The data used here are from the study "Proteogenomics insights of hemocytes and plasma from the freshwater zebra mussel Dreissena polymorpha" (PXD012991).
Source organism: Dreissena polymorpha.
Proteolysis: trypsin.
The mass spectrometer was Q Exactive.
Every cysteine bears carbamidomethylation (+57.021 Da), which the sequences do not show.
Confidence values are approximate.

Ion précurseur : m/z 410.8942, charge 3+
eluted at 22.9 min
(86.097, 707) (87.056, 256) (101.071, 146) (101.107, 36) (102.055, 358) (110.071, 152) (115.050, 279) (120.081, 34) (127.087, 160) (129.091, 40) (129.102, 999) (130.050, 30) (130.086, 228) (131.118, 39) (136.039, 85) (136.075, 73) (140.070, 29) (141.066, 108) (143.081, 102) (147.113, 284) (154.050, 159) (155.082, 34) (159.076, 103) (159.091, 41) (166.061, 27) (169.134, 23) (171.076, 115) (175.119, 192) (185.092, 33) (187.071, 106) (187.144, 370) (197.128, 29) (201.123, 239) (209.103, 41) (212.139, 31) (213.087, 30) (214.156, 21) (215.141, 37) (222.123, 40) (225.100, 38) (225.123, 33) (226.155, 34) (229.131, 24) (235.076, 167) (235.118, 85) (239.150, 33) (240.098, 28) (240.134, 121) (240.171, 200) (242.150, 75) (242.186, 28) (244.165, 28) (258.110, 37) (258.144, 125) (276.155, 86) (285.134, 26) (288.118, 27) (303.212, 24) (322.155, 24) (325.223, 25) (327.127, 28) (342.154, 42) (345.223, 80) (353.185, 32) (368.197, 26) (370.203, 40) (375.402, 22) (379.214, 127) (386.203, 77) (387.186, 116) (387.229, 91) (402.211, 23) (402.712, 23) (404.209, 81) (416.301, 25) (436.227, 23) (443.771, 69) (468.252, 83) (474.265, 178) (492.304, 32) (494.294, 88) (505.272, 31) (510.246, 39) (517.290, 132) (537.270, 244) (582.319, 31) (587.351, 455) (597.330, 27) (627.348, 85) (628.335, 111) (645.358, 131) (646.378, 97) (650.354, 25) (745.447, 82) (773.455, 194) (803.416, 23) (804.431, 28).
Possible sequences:
  GGETIKQLQEK (very high, 99%)
Modified residues: none
Elemental formula: C52H91N15O19
Theoretical neutral mass: 1229.6616 Da
Mass error: -0.6 ppm
Intensity explained: 45%
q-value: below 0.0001
Measured neutral mass: 1229.661 Da
Assigned peaks:
imm(L/I) 86.097
a2+ 87.056
imm(Q) 101.071
imm(K) 101.107
imm(E) 102.055
b2+ 115.050
y1-H2O+ 129.102
y1-NH3+ 130.086
y1+ 147.113
y2-H2O+ 258.144
y2+ 276.155
int(GET) 288.118
b4-H2O+ 327.127
y3-H2O+ 386.203
y3-NH3+ 387.186
y6++ 387.229
y3+ 404.209
y7++ 443.771
y8++ 494.294
y5-H2O+ 627.348
y5-NH3+ 628.335
y5+ 645.358
y6+ 773.455